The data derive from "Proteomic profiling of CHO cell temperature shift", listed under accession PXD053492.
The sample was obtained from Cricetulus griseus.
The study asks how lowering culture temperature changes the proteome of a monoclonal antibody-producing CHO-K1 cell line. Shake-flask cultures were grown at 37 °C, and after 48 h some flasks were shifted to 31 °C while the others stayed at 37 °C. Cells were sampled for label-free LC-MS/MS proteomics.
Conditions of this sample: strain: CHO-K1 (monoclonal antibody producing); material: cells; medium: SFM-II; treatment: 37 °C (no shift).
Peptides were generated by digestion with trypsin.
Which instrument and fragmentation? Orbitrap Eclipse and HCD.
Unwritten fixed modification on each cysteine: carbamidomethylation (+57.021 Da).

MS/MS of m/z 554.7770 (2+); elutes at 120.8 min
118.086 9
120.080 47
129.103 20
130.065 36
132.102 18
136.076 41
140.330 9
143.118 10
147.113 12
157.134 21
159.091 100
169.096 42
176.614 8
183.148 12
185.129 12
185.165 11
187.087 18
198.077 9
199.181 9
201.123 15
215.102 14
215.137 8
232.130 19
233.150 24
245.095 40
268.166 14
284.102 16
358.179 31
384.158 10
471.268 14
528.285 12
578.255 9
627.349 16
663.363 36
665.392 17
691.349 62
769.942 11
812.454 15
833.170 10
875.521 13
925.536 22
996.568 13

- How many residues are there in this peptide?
  9 residues long.

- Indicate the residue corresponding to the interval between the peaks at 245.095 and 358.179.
  The interval measures 113.084 and matches leucine or isoleucine (L/I), residue mass 113.084.

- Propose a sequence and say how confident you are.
  #1 PM(+15.99)ILGYWNV (confidence 95%)

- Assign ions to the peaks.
  118.086: y_1, 136.076: immonium Y, 159.091: immonium W, 215.102: y_2-NH3, 232.130: y_2, 245.095: b_2, 358.179: b_3, 471.268: b_4, 528.285: b_5, 627.349: b_6-CH4SO, 691.349: b_6

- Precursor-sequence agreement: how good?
  Against the calculated m/z of 554.7784, the error is -2.6 ppm.

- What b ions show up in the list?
  b2, b3, b4, b5 and b6.

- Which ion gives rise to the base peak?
  The annotation at m/z 159.091 is immonium W, which stands for the immonium ion of tryptophan.